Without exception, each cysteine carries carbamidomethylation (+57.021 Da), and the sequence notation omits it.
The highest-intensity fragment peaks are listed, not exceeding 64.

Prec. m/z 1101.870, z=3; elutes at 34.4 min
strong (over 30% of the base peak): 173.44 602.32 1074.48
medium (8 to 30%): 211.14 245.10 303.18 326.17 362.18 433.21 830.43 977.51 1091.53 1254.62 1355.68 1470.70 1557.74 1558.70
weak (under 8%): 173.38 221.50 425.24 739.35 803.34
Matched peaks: y2 (303.18), y5 (602.32), y7 (830.43), y8 (977.51), y9 (1091.53), y10 (1254.62), y11 (1355.68), y12 (1470.70), y13 (1557.74), b2 (211.14), internal-PVEV (425.24)
Likeliest peptide: IPYTAFAGKEPM(+15.99)PVEVSDTYNFLDGLEQR
Probability: 90%
Modifications: oxidation on M12; Calculated mass: 3302.5805 Da; Explained intensity: 40%; Bond coverage: 10 of 28; Protein match: Fusobacterium outer membrane protein family (HMPREF0397_1154, D5RD69); Taxon: Fusobacterium nucleatum; Neutral mass: 3302.588 Da; Residues the ladder does not order: I1-P2, Y3-V16, L23-D24, G25-E27, Q28-R29

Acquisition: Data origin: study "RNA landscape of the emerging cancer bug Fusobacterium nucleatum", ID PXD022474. Taxon: Fusobacterium nucleatum subsp. nucleatum ATCC 23726. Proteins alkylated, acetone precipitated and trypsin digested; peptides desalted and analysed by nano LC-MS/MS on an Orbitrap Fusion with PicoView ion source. Conditions of this sample: strain: ATCC 23726. For digestion, trypsin was used. MS instrument: Orbitrap Fusion | fragmentation: HCD.